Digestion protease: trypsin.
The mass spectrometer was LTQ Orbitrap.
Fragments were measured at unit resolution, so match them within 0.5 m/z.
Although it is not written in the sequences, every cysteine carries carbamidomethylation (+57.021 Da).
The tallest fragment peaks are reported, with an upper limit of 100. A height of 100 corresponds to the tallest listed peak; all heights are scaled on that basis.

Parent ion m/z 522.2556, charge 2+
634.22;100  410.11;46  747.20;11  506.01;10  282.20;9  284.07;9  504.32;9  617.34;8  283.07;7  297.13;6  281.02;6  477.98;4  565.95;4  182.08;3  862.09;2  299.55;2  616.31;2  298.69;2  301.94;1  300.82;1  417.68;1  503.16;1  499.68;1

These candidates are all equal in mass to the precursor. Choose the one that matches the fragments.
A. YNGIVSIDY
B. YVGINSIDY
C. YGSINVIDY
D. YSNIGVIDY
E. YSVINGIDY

Choice D (YSNIGVIDY).

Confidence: 98%
What each peak is:
182.08  y1+
297.13  y2+
410.11  y3+
477.98  b4+
565.95  y5+
617.34  b6-NH3+
634.22  b6+
747.20  b7+